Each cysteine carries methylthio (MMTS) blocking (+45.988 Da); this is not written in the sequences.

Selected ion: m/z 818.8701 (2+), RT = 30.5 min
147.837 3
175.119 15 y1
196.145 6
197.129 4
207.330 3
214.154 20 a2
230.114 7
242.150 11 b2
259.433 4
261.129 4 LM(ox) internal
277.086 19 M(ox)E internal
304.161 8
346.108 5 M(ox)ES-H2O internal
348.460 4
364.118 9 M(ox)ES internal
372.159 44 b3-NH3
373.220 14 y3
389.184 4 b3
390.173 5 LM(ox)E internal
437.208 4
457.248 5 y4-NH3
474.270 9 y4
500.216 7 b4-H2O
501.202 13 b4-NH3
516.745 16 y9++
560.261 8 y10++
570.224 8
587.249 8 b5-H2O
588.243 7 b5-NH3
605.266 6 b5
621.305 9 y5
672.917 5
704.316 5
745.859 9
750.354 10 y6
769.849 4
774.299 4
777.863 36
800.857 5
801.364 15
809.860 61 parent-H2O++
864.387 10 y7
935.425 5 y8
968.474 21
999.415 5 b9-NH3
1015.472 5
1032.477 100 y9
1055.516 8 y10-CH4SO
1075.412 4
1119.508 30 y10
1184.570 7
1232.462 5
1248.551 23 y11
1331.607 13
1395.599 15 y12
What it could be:
  QLM(ox)ESPANEM(ox)TPTR 99%
Modified residues: oxidation on M3 and oxidation on M10; Formula: C65H109N19O26S2; Theoretical neutral mass: 1635.7233 Da; Precursor mass error: +1.5 ppm; Share of listed intensity explained: 73%; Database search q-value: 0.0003; From protein: Cytosol aminopeptidase (Lap3, Q68FS4); Taxon: Rattus norvegicus; Observed mass: 1635.726 Da; Stretches of unproven order: Q1-L2, P12-T13

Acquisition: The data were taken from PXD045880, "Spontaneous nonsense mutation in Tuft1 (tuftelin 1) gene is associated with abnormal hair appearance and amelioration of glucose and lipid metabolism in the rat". The sample material stems from Rattus norvegicus. Conditions of this sample: strain: BXH6 recombinant inbred; material: liver; genotype: Tuft1 nonsense mutant. The proteins underwent trypsin digestion. Note that the data were acquired on Orbitrap Exploris 480 with HCD fragmentation.